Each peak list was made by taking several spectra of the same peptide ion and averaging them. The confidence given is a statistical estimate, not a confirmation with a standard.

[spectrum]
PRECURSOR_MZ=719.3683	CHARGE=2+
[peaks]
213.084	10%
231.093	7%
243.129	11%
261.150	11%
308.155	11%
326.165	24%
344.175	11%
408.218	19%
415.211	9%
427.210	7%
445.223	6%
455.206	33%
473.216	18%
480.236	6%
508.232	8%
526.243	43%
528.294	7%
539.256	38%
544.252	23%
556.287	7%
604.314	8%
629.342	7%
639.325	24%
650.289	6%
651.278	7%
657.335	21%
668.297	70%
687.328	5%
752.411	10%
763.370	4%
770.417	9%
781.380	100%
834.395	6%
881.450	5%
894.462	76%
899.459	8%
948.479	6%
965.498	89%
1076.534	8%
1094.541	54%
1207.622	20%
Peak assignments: {"261.150": "y2 +NK", "408.218": "y3 +F", "539.256": "y4 +M", "668.297": "y5 +E", "781.380": "y6 +L", "894.462": "y7 +L", "965.498": "y8 +A", "1094.541": "y9 +E", "1207.622": "y10 +L", "604.314": "y10²⁺", "231.093": "b2 +ET", "344.175": "b3 +L", "473.216": "b4 +E", "544.252": "b5 +A", "657.335": "b6 +L", "770.417": "b7 +L", "899.459": "b8 +E", "650.289": "y5-H2O", "763.370": "y6-H2O", "948.479": "y8-NH3", "1076.534": "y9-H2O", "213.084": "b2-H2O", "326.165": "b3-H2O", "455.206": "b4-H2O", "526.243": "b5-H2O", "639.325": "b6-H2O", "752.411": "b7-H2O", "881.450": "b8-H2O", "445.223": "a4", "629.342": "a6", "243.129": "int(LE)", "415.211": "int(TLEA)"}
Possible peptides:
  ETLEALLEMFNK [0.99]
Mods: none | Calculated monoisotopic mass: 1436.7221 Da | Bonds covered: 9 of 11 | Order taken from the database: E1-T2, N11-K12

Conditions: Origin (species): Zea mays. Fragment ions were generated by CID.